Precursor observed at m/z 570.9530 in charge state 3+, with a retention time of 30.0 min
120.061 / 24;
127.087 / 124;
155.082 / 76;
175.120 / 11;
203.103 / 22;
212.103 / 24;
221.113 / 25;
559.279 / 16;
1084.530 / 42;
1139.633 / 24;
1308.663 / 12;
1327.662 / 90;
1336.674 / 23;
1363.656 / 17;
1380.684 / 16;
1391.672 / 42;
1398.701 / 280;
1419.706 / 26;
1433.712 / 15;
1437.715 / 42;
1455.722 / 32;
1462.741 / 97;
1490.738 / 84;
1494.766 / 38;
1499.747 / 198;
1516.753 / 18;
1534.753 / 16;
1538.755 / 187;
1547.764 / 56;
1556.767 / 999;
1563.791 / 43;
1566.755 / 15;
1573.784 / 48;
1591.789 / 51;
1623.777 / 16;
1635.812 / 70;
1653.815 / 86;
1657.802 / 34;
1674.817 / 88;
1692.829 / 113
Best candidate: GPGTASRPSSSRSYVTT [0.99]
Formula: C70H115N23O27 | Theoretical neutral mass: 1709.8333 Da | Mass error: +2.3 ppm | From protein: Vimentin (VIM, P08670) | Precursor neutral mass: 1709.837 Da | Order not shown by the fragments: S6-R7, P8-Y14
Interpreted peaks:
221.113	y2
1084.530	y10
1327.662	y12
1398.701	y13
1499.747	y14
1556.767	y15
1653.815	y16
155.082	b2
212.103	b3
1391.672	b14
1490.738	b15
1591.789	b16
203.103	y2-H2O
1380.684	y13-H2O
1538.755	y15-H2O
1635.812	y16-H2O
1573.784	b16-H2O
127.087	a2
1462.741	a15
1563.791	a16

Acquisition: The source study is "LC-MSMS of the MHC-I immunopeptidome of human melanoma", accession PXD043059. Sample species: Homo sapiens. Sample conditions: extract: MHC class I immunoprecipitated peptides. The peptides were not produced by a protease digestion step. Instrument | orbitrap.